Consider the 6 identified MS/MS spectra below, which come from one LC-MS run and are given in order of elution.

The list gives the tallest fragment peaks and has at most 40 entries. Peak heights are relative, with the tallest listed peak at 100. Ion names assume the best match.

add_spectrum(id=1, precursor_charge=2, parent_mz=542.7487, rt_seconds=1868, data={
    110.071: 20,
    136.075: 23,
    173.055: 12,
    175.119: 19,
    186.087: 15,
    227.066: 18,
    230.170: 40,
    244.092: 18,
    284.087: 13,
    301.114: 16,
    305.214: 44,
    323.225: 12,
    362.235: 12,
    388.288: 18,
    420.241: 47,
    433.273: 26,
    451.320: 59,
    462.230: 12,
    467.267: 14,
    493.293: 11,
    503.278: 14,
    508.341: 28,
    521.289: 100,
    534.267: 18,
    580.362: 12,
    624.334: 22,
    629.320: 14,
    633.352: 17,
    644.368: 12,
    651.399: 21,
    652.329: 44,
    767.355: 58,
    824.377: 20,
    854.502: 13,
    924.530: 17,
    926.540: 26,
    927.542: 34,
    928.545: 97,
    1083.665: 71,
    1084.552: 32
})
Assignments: 420.241 (b1 +[+304.2071]-D); 521.289 (b2 +T); 652.329 (b3 +M); 767.355 (b4 +D); 824.377 (b5 +G); 244.092 (y2-NH3); 301.114 (y3-NH3); 503.278 (b2-H2O); 493.293 (a2); 624.334 (a3); 305.214 (tag ion)
Candidate: [+304.2071]-DTMDGQN [probable, 95%]
PTMs: a TMTpro tag on the N-terminus

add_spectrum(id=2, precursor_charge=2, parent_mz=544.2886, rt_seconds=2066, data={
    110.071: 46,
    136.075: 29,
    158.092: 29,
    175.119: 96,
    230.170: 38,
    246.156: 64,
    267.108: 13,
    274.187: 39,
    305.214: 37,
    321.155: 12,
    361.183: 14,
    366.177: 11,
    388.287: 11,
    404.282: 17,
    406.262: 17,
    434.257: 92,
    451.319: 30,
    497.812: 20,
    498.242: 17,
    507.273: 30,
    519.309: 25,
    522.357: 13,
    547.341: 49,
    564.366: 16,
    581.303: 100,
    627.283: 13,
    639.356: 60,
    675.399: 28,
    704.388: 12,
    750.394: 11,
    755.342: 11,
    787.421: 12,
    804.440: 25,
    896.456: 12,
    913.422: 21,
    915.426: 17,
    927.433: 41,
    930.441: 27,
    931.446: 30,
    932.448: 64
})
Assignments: 175.119 (y1 +R); 581.303 (y5); 507.273 (b2 +[+304.2071]-SD); 750.394 (b5 +VGS); 158.092 (y1-NH3); 321.155 (y2-NH3); 136.075 (Imm-Y); 305.214 (tag ion)
Candidate: [+304.2071]-SDVGSYR [probable, 95%]
PTMs: a TMTpro tag on the N-terminus
Another precursor seems to contribute: [+304.2071]-ELQEAQEHDAR/3 at m/z 543.94, with 246.156 (y2); 361.183 (y3); 498.242 (y4); 547.341 (b2); 627.283 (y5); 675.399 (b3); 755.342 (y6); 804.440 (b4)

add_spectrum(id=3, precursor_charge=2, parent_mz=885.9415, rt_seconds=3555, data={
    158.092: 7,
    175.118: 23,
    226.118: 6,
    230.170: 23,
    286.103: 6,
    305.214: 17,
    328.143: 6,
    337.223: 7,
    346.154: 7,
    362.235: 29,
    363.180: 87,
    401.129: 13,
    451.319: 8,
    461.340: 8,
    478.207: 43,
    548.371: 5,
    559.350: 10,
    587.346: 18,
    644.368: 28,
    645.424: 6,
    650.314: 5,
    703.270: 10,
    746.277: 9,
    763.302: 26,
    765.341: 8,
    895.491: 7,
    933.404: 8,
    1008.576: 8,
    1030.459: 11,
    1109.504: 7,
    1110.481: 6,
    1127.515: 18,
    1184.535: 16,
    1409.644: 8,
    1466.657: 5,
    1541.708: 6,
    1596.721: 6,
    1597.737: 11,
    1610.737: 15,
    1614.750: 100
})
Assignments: 175.118 (y1 +R); 363.180 (y3 +GM); 478.207 (y4 +D); 763.302 (y7 +P[+15.9949]GD); 933.404 (y9 +GL); 1030.459 (y10 +P); 1127.515 (y11 +P); 1184.535 (y12 +G); 1409.644 (y14 +PQ); 362.235 (b1 +[+304.2071]-G); 587.346 (b3 +PQ); 644.368 (b4 +G); 895.491 (b7 +PPG); 1008.576 (b8 +L); 158.092 (y1-NH3); 346.154 (y3-NH3); 746.277 (y7-NH3); 1109.504 (y11-H2O); 1110.481 (y11-NH3); 559.350 (a3); 226.118 (internal-PQ); 286.103 (internal-P[+15.9949]GD); 401.129 (internal-P[+15.9949]GDD); 305.214 (tag ion)
Candidate: [+304.2071]-GPQGPPGLP[+15.9949]GDDGMR [secure, 99%]
PTMs: a TMTpro tag on the N-terminus and oxidation on P9

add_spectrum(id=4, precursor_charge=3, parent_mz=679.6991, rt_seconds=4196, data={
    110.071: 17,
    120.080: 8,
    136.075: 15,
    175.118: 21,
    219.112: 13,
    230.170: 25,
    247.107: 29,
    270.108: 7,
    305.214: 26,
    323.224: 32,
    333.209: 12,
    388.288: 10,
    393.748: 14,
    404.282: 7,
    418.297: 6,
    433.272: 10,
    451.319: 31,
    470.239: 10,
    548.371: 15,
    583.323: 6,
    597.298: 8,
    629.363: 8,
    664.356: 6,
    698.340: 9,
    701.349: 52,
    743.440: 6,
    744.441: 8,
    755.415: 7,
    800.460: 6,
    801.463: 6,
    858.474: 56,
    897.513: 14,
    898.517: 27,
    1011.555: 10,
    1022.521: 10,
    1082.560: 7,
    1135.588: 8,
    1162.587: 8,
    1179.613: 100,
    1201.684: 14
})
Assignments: 175.118 (y1 +R); 597.298 (y5); 1082.560 (y9); 1179.613 (y10 +P); 433.272 (b1 +[+304.2071]-Q); 743.440 (b4 +RPG); 858.474 (b5 +D); 664.356 (b9(2+)); 1162.587 (y10-NH3); 270.108 (internal-PGD); 470.239 (internal-PPFQ); 583.323 (internal-PPFQI); 120.080 (Imm-F); 136.075 (Imm-Y); 305.214 (tag ion)
Candidate: [+304.2071]-QRPGDPPFQITYTGR [secure, 99%]
PTMs: a TMTpro tag on the N-terminus

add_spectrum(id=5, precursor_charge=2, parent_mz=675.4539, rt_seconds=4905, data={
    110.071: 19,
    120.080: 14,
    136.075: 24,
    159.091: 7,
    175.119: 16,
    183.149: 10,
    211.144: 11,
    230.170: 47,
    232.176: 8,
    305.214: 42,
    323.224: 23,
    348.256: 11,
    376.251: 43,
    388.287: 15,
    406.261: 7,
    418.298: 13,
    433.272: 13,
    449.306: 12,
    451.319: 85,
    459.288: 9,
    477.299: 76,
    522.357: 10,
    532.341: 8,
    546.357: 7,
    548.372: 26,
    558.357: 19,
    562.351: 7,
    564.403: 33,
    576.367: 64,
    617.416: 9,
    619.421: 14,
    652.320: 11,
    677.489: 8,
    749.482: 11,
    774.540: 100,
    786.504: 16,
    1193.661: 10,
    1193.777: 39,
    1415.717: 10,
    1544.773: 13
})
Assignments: 451.319 (y1 +K[+304.2071]); 564.403 (y2 +I); 677.489 (y3 +I); 774.540 (y4 +P); 376.251 (b1 +[+304.2071]-A); 477.299 (b2 +T); 576.367 (b3 +V); 786.504 (b5 +PI); 459.288 (b2-H2O); 558.357 (b3-H2O); 348.256 (a1); 449.306 (a2); 548.372 (a3); 183.149 (internal-PI-CO); 211.144 (internal-PI); 305.214 (tag ion)
Candidate: [+304.2071]-ATVPIIK[+304.2071] [secure, 99%]
PTMs: a TMTpro tag on the N-terminus and a TMTpro tag on K7

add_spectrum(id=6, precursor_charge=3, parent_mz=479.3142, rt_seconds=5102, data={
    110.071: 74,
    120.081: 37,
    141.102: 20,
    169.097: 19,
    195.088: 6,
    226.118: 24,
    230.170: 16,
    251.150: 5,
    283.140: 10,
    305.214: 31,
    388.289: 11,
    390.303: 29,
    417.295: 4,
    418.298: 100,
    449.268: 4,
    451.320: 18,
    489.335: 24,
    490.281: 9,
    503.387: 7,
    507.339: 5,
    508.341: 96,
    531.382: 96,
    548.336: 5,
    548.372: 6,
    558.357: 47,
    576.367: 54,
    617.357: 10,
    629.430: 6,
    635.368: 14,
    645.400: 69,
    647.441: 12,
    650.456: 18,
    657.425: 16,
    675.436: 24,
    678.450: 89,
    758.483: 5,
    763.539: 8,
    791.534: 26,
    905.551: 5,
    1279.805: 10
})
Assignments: 451.320 (y1 +K[+304.2071]); 508.341 (y2 +G); 645.400 (y3 +H); 758.483 (y4 +L); 905.551 (y5 +F); 418.298 (b1 +[+304.2071]-I); 531.382 (b2 +I); 678.450 (b3 +F); 791.534 (b4 +L); 390.303 (a1); 503.387 (a2); 650.456 (a3); 763.539 (a4); 195.088 (internal-HG); 251.150 (internal-LH); 110.071 (Imm-H); 120.081 (Imm-F); 305.214 (tag ion)
Candidate: [+304.2071]-IIFLHGK[+304.2071] [secure, 99%]
PTMs: a TMTpro tag on the N-terminus and a TMTpro tag on K7

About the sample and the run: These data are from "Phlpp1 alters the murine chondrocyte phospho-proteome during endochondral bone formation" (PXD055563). The sample analysed here came from Mus musculus. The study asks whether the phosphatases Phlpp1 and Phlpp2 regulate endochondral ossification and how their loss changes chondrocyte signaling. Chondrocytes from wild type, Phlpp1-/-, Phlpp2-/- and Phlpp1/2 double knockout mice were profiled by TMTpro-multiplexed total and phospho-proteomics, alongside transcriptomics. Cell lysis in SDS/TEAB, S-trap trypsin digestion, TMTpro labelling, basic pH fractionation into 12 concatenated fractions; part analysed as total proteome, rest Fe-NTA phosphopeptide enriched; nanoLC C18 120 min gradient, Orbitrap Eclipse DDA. Sample conditions: material: chondrocytes; extract: total protein (unenriched); fraction: 05. Digestion enzyme: trypsin.